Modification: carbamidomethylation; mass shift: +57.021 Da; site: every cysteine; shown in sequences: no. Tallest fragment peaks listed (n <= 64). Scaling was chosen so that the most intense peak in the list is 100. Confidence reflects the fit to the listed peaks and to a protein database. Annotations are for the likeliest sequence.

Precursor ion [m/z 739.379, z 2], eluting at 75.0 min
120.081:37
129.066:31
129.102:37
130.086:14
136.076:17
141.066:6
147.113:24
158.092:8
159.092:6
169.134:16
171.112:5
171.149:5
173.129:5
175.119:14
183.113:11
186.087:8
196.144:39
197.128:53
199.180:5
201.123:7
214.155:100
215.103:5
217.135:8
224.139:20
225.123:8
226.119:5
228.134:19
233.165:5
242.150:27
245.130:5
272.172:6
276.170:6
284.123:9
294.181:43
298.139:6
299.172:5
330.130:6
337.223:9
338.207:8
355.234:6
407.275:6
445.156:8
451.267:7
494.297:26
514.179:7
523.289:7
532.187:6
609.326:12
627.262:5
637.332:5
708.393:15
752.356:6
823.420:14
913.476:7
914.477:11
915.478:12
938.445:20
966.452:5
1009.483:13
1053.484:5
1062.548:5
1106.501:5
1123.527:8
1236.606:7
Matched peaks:
mz,ion
147.113,y(1)
294.181,y(2)
494.297,y(4)
609.326,y(5)
708.393,y(6)
823.420,y(7)
938.445,y(8)
1009.483,y(9)
1123.527,y(10)
1236.606,y(11)
242.150,b(2)
355.234,b(3)
129.102,y(1)-H2O
130.086,y(1)-NH3
276.170,y(2)-H2O
1106.501,y(10)-NH3
224.139,b(2)-H2O
225.123,b(2)-NH3
337.223,b(3)-H2O
338.207,b(3)-NH3
451.267,b(4)-H2O
523.289,b(5)-NH3
637.332,b(6)-H2O
752.356,b(7)-H2O
966.452,b(9)-H2O
1053.484,b(10)-H2O
214.155,a(2)
158.092,int NA-CO
173.129,int SI-CO
183.113,int SI-H2O
186.087,int NA
201.123,int SI
215.103,int DV
228.134,int LN
299.172,int LNA
330.130,int DDV
445.156,int DDVD
120.081,imm. F
Candidates:
  QILNADDVDSIFK (0.99)
Chemical formula: C65H104N16O23
Theoretical neutral mass: 1476.7460 Da
Bond coverage: 10 of 12
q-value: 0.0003
Precursor neutral mass: 1476.743 Da
Order not shown by the fragments: Q1-I2, S10-I11

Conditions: Digestion: trypsin. Analysis was carried out on Q Exactive.